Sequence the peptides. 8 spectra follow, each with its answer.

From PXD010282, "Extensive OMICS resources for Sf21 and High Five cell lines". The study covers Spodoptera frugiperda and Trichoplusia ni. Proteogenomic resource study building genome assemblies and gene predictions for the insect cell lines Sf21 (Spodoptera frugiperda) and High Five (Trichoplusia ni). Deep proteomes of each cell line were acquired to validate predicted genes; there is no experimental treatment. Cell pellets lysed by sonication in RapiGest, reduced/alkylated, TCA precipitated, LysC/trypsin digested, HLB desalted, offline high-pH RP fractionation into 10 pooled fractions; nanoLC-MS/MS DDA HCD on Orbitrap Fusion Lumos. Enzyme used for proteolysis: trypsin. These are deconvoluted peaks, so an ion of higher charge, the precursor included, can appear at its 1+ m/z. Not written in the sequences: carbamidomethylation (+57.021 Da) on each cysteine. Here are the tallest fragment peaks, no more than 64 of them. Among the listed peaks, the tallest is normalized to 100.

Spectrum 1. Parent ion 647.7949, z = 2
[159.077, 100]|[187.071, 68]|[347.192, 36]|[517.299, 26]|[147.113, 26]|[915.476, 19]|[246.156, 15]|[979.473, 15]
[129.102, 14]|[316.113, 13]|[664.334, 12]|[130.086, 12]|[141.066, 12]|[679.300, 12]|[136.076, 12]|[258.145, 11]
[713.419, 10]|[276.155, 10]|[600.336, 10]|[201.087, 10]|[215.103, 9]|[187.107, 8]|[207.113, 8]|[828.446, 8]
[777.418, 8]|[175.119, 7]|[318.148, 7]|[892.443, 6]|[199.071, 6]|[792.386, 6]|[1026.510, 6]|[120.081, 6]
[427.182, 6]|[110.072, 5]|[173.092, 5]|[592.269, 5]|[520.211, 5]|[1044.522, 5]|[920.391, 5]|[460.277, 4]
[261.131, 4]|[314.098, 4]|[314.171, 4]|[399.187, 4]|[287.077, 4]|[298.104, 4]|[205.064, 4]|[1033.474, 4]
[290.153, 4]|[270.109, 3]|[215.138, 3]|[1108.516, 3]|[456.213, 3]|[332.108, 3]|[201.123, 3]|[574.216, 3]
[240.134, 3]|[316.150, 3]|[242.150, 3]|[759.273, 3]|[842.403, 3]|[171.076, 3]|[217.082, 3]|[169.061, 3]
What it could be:
* DAESDLM(ox)GIAEK 0.99
Theoretical neutral mass: 1293.5758 Da
Share of listed intensity explained: 73%
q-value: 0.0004
Annotation:
[159.077, 100] = a(2)|[187.071, 68] = b(2)|[347.192, 36] = y(3)|[517.299, 26] = y(5)|[147.113, 26] = y(1)|[915.476, 19] = y(9)-64|[246.156, 15] = ?|[979.473, 15] = y(9)
[129.102, 14] = y(1)-18|[316.113, 13] = b(3)|[664.334, 12] = y(6)|[130.086, 12] = y(1)-17|[141.066, 12] = ?|[679.300, 12] = ?|[136.076, 12] = ?|[258.145, 11] = y(2)-18
[713.419, 10] = y(7)-64|[276.155, 10] = y(2)|[600.336, 10] = y(6)-64|[201.087, 10] = internal AE|[215.103, 9] = ?|[187.107, 8] = ?|[207.113, 8] = ?|[828.446, 8] = y(8)-64
[777.418, 8] = y(7)|[175.119, 7] = ?|[318.148, 7] = internal LM(ox)G|[892.443, 6] = y(8)|[199.071, 6] = internal ES-18|[792.386, 6] = ?|[1026.510, 6] = ?|[120.081, 6] = ?
[427.182, 6] = ?|[110.072, 5] = ?|[173.092, 5] = internal AE-28|[592.269, 5] = ?|[520.211, 5] = ?|[1044.522, 5] = y(10)-64|[920.391, 5] = ?|[460.277, 4] = y(4)
[261.131, 4] = ?|[314.098, 4] = internal ESD-18|[314.171, 4] = internal IAE|[399.187, 4] = ?|[287.077, 4] = ?|[298.104, 4] = b(3)-18|[205.064, 4] = internal M(ox)G|[1033.474, 4] = ?
[290.153, 4] = ?|[270.109, 3] = ?|[215.138, 3] = ?|[1108.516, 3] = y(10)|[456.213, 3] = ?|[332.108, 3] = internal ESD|[201.123, 3] = ?|[574.216, 3] = ?
[240.134, 3] = ?|[316.150, 3] = internal SDL|[242.150, 3] = internal GIA|[759.273, 3] = ?|[842.403, 3] = ?|[171.076, 3] = ?|[217.082, 3] = internal ES|[169.061, 3] = b(2)-18

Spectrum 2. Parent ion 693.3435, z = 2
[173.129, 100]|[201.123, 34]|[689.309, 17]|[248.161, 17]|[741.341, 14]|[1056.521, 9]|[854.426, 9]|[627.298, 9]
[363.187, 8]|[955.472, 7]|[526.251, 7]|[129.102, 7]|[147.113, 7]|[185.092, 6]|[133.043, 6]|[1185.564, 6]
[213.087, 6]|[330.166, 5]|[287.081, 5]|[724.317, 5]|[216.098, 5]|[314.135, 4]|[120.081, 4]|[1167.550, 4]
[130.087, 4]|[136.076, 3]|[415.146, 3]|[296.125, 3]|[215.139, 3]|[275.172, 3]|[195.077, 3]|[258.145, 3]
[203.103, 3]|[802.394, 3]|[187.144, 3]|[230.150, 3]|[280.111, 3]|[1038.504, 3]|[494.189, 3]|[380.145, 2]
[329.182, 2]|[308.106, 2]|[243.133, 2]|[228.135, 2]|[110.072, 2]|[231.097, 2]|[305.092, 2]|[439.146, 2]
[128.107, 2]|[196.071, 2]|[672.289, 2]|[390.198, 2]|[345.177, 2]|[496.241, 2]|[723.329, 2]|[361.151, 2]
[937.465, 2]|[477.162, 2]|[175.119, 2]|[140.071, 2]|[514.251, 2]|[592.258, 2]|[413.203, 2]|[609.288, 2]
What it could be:
* SLETTLNTYDTK 0.99
Theoretical neutral mass: 1384.6722 Da
Share of listed intensity explained: 79%
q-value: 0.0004
Annotation:
[173.129, 100] = a(2)|[201.123, 34] = b(2)|[689.309, 17] = ?|[248.161, 17] = y(2)|[741.341, 14] = y(6)|[1056.521, 9] = y(9)|[854.426, 9] = y(7)|[627.298, 9] = y(5)
[363.187, 8] = y(3)|[955.472, 7] = y(8)|[526.251, 7] = y(4)|[129.102, 7] = y(1)-18|[147.113, 7] = y(1)|[185.092, 6] = internal TT-18|[133.043, 6] = ?|[1185.564, 6] = y(10)
[213.087, 6] = internal ET-18|[330.166, 5] = b(3)|[287.081, 5] = ?|[724.317, 5] = y(6)-17|[216.098, 5] = internal NT|[314.135, 4] = ?|[120.081, 4] = ?|[1167.550, 4] = y(10)-18
[130.087, 4] = y(1)-17|[136.076, 3] = imm Y|[415.146, 3] = ?|[296.125, 3] = ?|[215.139, 3] = internal TL|[275.172, 3] = ?|[195.077, 3] = ?|[258.145, 3] = ?
[203.103, 3] = internal TT|[802.394, 3] = ?|[187.144, 3] = internal TL-28|[230.150, 3] = y(2)-18|[280.111, 3] = ?|[1038.504, 3] = y(9)-18|[494.189, 3] = internal NTYD|[380.145, 2] = internal TYD
[329.182, 2] = internal TLN|[308.106, 2] = ?|[243.133, 2] = internal LE|[228.135, 2] = internal LN|[110.072, 2] = ?|[231.097, 2] = internal ET|[305.092, 2] = ?|[439.146, 2] = ?
[128.107, 2] = ?|[196.071, 2] = ?|[672.289, 2] = ?|[390.198, 2] = ?|[345.177, 2] = y(3)-18|[496.241, 2] = ?|[723.329, 2] = y(6)-18|[361.151, 2] = ?
[937.465, 2] = y(8)-18|[477.162, 2] = ?|[175.119, 2] = ?|[140.071, 2] = ?|[514.251, 2] = b(5)-18|[592.258, 2] = ?|[413.203, 2] = b(4)-18|[609.288, 2] = y(5)-18

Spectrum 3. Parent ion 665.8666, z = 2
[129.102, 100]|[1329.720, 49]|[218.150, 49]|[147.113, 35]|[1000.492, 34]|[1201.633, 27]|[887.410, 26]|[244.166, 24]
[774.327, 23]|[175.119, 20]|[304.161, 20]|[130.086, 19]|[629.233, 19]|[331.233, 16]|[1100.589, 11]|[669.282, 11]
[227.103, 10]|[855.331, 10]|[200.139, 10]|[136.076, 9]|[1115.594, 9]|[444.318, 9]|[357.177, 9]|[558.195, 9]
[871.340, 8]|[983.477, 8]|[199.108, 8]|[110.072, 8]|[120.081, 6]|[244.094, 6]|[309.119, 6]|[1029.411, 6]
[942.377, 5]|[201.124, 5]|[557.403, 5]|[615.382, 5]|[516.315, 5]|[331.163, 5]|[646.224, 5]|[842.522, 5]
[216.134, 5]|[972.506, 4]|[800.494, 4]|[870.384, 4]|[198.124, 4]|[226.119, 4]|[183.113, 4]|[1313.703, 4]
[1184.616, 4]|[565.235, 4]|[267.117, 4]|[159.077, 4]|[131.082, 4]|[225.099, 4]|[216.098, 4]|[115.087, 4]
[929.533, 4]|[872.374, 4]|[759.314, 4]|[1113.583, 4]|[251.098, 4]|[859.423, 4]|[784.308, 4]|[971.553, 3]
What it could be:
* KSDAENELLIAK 0.99
Theoretical neutral mass: 1329.7140 Da
Share of listed intensity explained: 54%
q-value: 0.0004
Annotation:
[129.102, 100] = y(1)-18|[1329.720, 49] = ?|[218.150, 49] = y(2)|[147.113, 35] = y(1)|[1000.492, 34] = b(9)|[1201.633, 27] = ?|[887.410, 26] = b(8)|[244.166, 24] = ?
[774.327, 23] = b(7)|[175.119, 20] = ?|[304.161, 20] = ?|[130.086, 19] = y(1)-17|[629.233, 19] = ?|[331.233, 16] = y(3)|[1100.589, 11] = ?|[669.282, 11] = ?
[227.103, 10] = ?|[855.331, 10] = ?|[200.139, 10] = y(2)-18|[136.076, 9] = ?|[1115.594, 9] = y(10)|[444.318, 9] = y(4)|[357.177, 9] = internal NEL|[558.195, 9] = ?
[871.340, 8] = ?|[983.477, 8] = b(9)-17|[199.108, 8] = b(2)-17|[110.072, 8] = ?|[120.081, 6] = ?|[244.094, 6] = ?|[309.119, 6] = ?|[1029.411, 6] = ?
[942.377, 5] = ?|[201.124, 5] = y(2)-17|[557.403, 5] = y(5)|[615.382, 5] = ?|[516.315, 5] = ?|[331.163, 5] = b(3)|[646.224, 5] = ?|[842.522, 5] = ?
[216.134, 5] = b(2)|[972.506, 4] = a(9)|[800.494, 4] = y(7)|[870.384, 4] = b(8)-17|[198.124, 4] = b(2)-18|[226.119, 4] = ?|[183.113, 4] = ?|[1313.703, 4] = ?
[1184.616, 4] = b(11)|[565.235, 4] = ?|[267.117, 4] = ?|[159.077, 4] = ?|[131.082, 4] = ?|[225.099, 4] = ?|[216.098, 4] = ?|[115.087, 4] = ?
[929.533, 4] = y(8)|[872.374, 4] = ?|[759.314, 4] = ?|[1113.583, 4] = b(10)|[251.098, 4] = ?|[859.423, 4] = ?|[784.308, 4] = ?|[971.553, 3] = ?

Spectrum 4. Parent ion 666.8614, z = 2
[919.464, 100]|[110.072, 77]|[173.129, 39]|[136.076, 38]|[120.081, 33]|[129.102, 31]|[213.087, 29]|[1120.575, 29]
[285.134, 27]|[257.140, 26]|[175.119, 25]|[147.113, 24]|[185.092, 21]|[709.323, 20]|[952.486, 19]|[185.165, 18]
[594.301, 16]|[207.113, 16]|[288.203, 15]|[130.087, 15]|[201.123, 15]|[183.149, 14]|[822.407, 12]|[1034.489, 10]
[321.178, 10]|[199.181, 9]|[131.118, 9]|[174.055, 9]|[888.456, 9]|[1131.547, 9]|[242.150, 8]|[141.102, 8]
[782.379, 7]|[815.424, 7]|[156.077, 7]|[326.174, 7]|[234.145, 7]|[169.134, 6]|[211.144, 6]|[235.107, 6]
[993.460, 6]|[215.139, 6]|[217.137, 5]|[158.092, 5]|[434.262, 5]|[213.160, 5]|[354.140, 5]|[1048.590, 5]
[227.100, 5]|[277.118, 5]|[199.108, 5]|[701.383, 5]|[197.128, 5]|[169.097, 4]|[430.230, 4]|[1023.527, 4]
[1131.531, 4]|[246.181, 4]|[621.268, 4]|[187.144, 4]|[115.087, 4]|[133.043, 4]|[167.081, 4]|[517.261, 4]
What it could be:
* HFSEVLSVLSSK 0.90
Theoretical neutral mass: 1331.7085 Da
Share of listed intensity explained: 29%
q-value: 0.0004
Annotation:
[919.464, 100] = ?|[110.072, 77] = imm H|[173.129, 39] = ?|[136.076, 38] = ?|[120.081, 33] = imm F|[129.102, 31] = y(1)-18|[213.087, 29] = ?|[1120.575, 29] = ?
[285.134, 27] = b(2)|[257.140, 26] = a(2)|[175.119, 25] = ?|[147.113, 24] = y(1)|[185.092, 21] = ?|[709.323, 20] = ?|[952.486, 19] = ?|[185.165, 18] = ?
[594.301, 16] = ?|[207.113, 16] = ?|[288.203, 15] = ?|[130.087, 15] = y(1)-17|[201.123, 15] = ?|[183.149, 14] = ?|[822.407, 12] = ?|[1034.489, 10] = ?
[321.178, 10] = y(3)|[199.181, 9] = ?|[131.118, 9] = ?|[174.055, 9] = ?|[888.456, 9] = ?|[1131.547, 9] = ?|[242.150, 8] = ?|[141.102, 8] = ?
[782.379, 7] = b(7)-18|[815.424, 7] = ?|[156.077, 7] = ?|[326.174, 7] = ?|[234.145, 7] = y(2)|[169.134, 6] = ?|[211.144, 6] = ?|[235.107, 6] = ?
[993.460, 6] = ?|[215.139, 6] = ?|[217.137, 5] = ?|[158.092, 5] = ?|[434.262, 5] = y(4)|[213.160, 5] = ?|[354.140, 5] = ?|[1048.590, 5] = y(10)
[227.100, 5] = ?|[277.118, 5] = ?|[199.108, 5] = ?|[701.383, 5] = ?|[197.128, 5] = ?|[169.097, 4] = ?|[430.230, 4] = ?|[1023.527, 4] = ?
[1131.531, 4] = ?|[246.181, 4] = ?|[621.268, 4] = ?|[187.144, 4] = ?|[115.087, 4] = ?|[133.043, 4] = ?|[167.081, 4] = ?|[517.261, 4] = ?

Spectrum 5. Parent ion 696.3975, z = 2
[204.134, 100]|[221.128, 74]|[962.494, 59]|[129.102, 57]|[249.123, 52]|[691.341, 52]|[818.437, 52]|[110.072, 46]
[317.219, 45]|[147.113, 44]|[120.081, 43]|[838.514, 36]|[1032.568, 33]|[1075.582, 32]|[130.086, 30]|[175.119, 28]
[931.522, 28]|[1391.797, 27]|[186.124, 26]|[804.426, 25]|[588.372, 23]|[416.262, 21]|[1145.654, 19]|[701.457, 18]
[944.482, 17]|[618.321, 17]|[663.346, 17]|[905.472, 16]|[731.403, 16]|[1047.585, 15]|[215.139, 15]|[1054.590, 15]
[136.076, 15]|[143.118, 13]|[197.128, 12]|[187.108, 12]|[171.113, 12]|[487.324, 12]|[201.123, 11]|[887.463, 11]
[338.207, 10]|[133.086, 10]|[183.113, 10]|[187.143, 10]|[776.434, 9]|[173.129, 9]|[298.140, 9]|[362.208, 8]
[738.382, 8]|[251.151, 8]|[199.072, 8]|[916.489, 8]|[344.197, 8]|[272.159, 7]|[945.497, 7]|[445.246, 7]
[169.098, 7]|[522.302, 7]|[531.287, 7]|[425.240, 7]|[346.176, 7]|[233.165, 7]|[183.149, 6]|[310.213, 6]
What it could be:
* (pyro)-QLLSEHLTGILGK 0.99
Theoretical neutral mass: 1390.7820 Da
Share of listed intensity explained: 64%
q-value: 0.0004
Protein match: Cullin-4A (LOC118273587, A0A9R0DXA0)
Residues: 327-339
Annotation:
[204.134, 100] = y(2)|[221.128, 74] = ?|[962.494, 59] = b(9)|[129.102, 57] = y(1)-18|[249.123, 52] = ?|[691.341, 52] = b(6)|[818.437, 52] = ?|[110.072, 46] = imm H
[317.219, 45] = y(3)|[147.113, 44] = y(1)|[120.081, 43] = ?|[838.514, 36] = y(8)|[1032.568, 33] = ?|[1075.582, 32] = b(10)|[130.086, 30] = y(1)-17|[175.119, 28] = ?
[931.522, 28] = ?|[1391.797, 27] = parent|[186.124, 26] = y(2)-18|[804.426, 25] = b(7)|[588.372, 23] = y(6)|[416.262, 21] = ?|[1145.654, 19] = ?|[701.457, 18] = y(7)
[944.482, 17] = b(9)-18|[618.321, 17] = ?|[663.346, 17] = a(6)|[905.472, 16] = b(8)|[731.403, 16] = ?|[1047.585, 15] = a(10)|[215.139, 15] = internal LT|[1054.590, 15] = y(10)
[136.076, 15] = ?|[143.118, 13] = internal GI-28|[197.128, 12] = a(2)|[187.108, 12] = y(2)-17|[171.113, 12] = internal GI|[487.324, 12] = y(5)|[201.123, 11] = internal LS|[887.463, 11] = b(8)-18
[338.207, 10] = b(3)|[133.086, 10] = ?|[183.113, 10] = internal LS-18|[187.143, 10] = internal LT-28|[776.434, 9] = a(7)|[173.129, 9] = internal LS-28|[298.140, 9] = ?|[362.208, 8] = ?
[738.382, 8] = ?|[251.151, 8] = internal HL|[199.072, 8] = ?|[916.489, 8] = ?|[344.197, 8] = ?|[272.159, 7] = internal LTG|[945.497, 7] = ?|[445.246, 7] = ?
[169.098, 7] = ?|[522.302, 7] = ?|[531.287, 7] = ?|[425.240, 7] = b(4)|[346.176, 7] = b(6)^2|[233.165, 7] = ?|[183.149, 6] = ?|[310.213, 6] = a(3)

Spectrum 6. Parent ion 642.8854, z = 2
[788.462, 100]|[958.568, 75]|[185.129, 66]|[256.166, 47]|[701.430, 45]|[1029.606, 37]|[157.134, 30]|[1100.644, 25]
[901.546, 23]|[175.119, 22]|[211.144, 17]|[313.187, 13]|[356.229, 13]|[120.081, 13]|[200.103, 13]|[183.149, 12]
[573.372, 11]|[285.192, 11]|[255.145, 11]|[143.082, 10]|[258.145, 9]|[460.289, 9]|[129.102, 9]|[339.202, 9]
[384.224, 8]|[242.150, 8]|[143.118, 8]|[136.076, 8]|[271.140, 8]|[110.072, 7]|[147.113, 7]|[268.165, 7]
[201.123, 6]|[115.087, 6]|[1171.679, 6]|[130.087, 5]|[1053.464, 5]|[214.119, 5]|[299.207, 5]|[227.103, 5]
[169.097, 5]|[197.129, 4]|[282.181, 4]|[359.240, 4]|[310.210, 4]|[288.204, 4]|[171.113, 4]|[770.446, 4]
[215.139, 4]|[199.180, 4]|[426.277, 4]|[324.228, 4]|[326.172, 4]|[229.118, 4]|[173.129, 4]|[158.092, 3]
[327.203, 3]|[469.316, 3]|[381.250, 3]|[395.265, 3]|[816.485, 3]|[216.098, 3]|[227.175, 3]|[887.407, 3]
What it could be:
* LAAAGLSGALTALR 0.99
Theoretical neutral mass: 1283.7561 Da
Share of listed intensity explained: 79%
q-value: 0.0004
Annotation:
[788.462, 100] = y(8)|[958.568, 75] = y(10)|[185.129, 66] = b(2)|[256.166, 47] = b(3)|[701.430, 45] = y(7)|[1029.606, 37] = y(11)|[157.134, 30] = a(2)|[1100.644, 25] = y(12)
[901.546, 23] = y(9)|[175.119, 22] = y(1)|[211.144, 17] = ?|[313.187, 13] = internal AAGL|[356.229, 13] = a(5)|[120.081, 13] = ?|[200.103, 13] = internal AAG|[183.149, 12] = ?
[573.372, 11] = y(5)|[285.192, 11] = ?|[255.145, 11] = ?|[143.082, 10] = internal AA|[258.145, 9] = internal GLS|[460.289, 9] = y(4)|[129.102, 9] = ?|[339.202, 9] = ?
[384.224, 8] = b(5)|[242.150, 8] = internal AGL|[143.118, 8] = internal GL-28|[136.076, 8] = ?|[271.140, 8] = internal AAAG|[110.072, 7] = ?|[147.113, 7] = ?|[268.165, 7] = ?
[201.123, 6] = internal LS|[115.087, 6] = internal AA-28|[1171.679, 6] = y(13)|[130.087, 5] = ?|[1053.464, 5] = ?|[214.119, 5] = internal AAA|[299.207, 5] = a(4)|[227.103, 5] = ?
[169.097, 5] = ?|[197.129, 4] = internal LT-18|[282.181, 4] = ?|[359.240, 4] = y(3)|[310.210, 4] = ?|[288.204, 4] = y(2)|[171.113, 4] = internal GL|[770.446, 4] = y(8)-18
[215.139, 4] = internal LT|[199.180, 4] = ?|[426.277, 4] = ?|[324.228, 4] = ?|[326.172, 4] = ?|[229.118, 4] = ?|[173.129, 4] = internal LS-28|[158.092, 3] = y(1)-17
[327.203, 3] = b(4)|[469.316, 3] = ?|[381.250, 3] = ?|[395.265, 3] = ?|[816.485, 3] = ?|[216.098, 3] = internal SGA|[227.175, 3] = ?|[887.407, 3] = ?

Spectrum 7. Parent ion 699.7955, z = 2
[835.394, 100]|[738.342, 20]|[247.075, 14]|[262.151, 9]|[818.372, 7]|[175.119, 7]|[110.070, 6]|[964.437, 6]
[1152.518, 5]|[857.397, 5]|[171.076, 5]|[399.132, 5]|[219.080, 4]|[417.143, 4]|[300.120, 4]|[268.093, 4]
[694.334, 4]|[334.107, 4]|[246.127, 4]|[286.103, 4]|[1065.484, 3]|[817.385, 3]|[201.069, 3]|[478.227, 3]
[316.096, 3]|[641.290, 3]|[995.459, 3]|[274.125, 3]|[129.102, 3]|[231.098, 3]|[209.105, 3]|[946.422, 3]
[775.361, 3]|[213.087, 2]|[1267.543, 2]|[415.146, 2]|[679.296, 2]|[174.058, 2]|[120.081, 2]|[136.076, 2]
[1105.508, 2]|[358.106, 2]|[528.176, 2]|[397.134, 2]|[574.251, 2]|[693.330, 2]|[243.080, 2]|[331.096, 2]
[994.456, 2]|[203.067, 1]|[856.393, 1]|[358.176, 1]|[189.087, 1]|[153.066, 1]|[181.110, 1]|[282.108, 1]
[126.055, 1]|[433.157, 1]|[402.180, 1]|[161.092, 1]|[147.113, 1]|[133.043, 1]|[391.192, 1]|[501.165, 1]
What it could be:
* MDSTEPPYSESR 0.99
Theoretical neutral mass: 1397.5769 Da
Share of listed intensity explained: 72%
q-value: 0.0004
Annotation:
[835.394, 100] = y(7)|[738.342, 20] = y(6)|[247.075, 14] = b(2)|[262.151, 9] = y(2)|[818.372, 7] = y(7)-17|[175.119, 7] = y(1)|[110.070, 6] = ?|[964.437, 6] = y(8)
[1152.518, 5] = y(10)|[857.397, 5] = ?|[171.076, 5] = internal ST-18|[399.132, 5] = ?|[219.080, 4] = a(2)|[417.143, 4] = b(4)-18|[300.120, 4] = ?|[268.093, 4] = ?
[694.334, 4] = ?|[334.107, 4] = b(3)|[246.127, 4] = ?|[286.103, 4] = ?|[1065.484, 3] = y(9)|[817.385, 3] = y(7)-18|[201.069, 3] = ?|[478.227, 3] = y(4)
[316.096, 3] = b(3)-18|[641.290, 3] = y(5)|[995.459, 3] = ?|[274.125, 3] = ?|[129.102, 3] = ?|[231.098, 3] = internal TE|[209.105, 3] = ?|[946.422, 3] = y(8)-18
[775.361, 3] = ?|[213.087, 2] = internal TE-18|[1267.543, 2] = y(11)|[415.146, 2] = ?|[679.296, 2] = ?|[174.058, 2] = ?|[120.081, 2] = ?|[136.076, 2] = imm Y
[1105.508, 2] = ?|[358.106, 2] = ?|[528.176, 2] = ?|[397.134, 2] = ?|[574.251, 2] = internal PPYSE|[693.330, 2] = ?|[243.080, 2] = ?|[331.096, 2] = ?
[994.456, 2] = ?|[203.067, 1] = internal DS|[856.393, 1] = ?|[358.176, 1] = internal PPY|[189.087, 1] = internal ST|[153.066, 1] = ?|[181.110, 1] = ?|[282.108, 1] = ?
[126.055, 1] = ?|[433.157, 1] = internal DSTE|[402.180, 1] = ?|[161.092, 1] = internal ST-28|[147.113, 1] = ?|[133.043, 1] = ?|[391.192, 1] = y(3)|[501.165, 1] = ?

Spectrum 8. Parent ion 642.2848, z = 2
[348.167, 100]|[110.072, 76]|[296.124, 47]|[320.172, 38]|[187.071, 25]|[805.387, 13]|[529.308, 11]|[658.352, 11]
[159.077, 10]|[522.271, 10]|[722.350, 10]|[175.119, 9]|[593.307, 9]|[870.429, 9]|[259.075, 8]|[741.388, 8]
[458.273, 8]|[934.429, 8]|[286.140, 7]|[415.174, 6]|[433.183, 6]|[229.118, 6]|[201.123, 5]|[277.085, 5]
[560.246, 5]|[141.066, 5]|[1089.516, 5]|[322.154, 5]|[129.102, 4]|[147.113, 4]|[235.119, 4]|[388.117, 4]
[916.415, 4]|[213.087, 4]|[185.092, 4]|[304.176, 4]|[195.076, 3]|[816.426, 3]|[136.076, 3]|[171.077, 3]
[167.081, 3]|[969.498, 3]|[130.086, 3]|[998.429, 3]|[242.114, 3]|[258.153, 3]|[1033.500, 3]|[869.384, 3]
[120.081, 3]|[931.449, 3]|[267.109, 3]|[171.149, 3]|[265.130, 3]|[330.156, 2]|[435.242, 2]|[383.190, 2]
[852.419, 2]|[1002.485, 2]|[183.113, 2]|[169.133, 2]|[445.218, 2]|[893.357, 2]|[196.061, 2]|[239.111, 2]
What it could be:
* GEVEM(ox)EASIM(ox)R 0.99
Theoretical neutral mass: 1282.5533 Da
Share of listed intensity explained: 26%
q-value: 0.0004
Annotation:
[348.167, 100] = ?|[110.072, 76] = ?|[296.124, 47] = ?|[320.172, 38] = ?|[187.071, 25] = b(2)|[805.387, 13] = y(7)-64|[529.308, 11] = y(5)-64|[658.352, 11] = y(6)-64
[159.077, 10] = a(2)|[522.271, 10] = y(4)|[722.350, 10] = y(6)|[175.119, 9] = y(1)|[593.307, 9] = y(5)|[870.429, 9] = ?|[259.075, 8] = ?|[741.388, 8] = ?
[458.273, 8] = y(4)-64|[934.429, 8] = y(8)-64|[286.140, 7] = b(3)|[415.174, 6] = ?|[433.183, 6] = ?|[229.118, 6] = ?|[201.123, 5] = ?|[277.085, 5] = ?
[560.246, 5] = ?|[141.066, 5] = ?|[1089.516, 5] = ?|[322.154, 5] = y(2)|[129.102, 4] = ?|[147.113, 4] = ?|[235.119, 4] = ?|[388.117, 4] = ?
[916.415, 4] = ?|[213.087, 4] = ?|[185.092, 4] = ?|[304.176, 4] = ?|[195.076, 3] = ?|[816.426, 3] = ?|[136.076, 3] = ?|[171.077, 3] = ?
[167.081, 3] = ?|[969.498, 3] = ?|[130.086, 3] = ?|[998.429, 3] = y(8)|[242.114, 3] = ?|[258.153, 3] = ?|[1033.500, 3] = y(9)-64|[869.384, 3] = y(7)
[120.081, 3] = ?|[931.449, 3] = ?|[267.109, 3] = ?|[171.149, 3] = ?|[265.130, 3] = ?|[330.156, 2] = ?|[435.242, 2] = y(3)|[383.190, 2] = ?
[852.419, 2] = ?|[1002.485, 2] = ?|[183.113, 2] = ?|[169.133, 2] = ?|[445.218, 2] = ?|[893.357, 2] = ?|[196.061, 2] = ?|[239.111, 2] = ?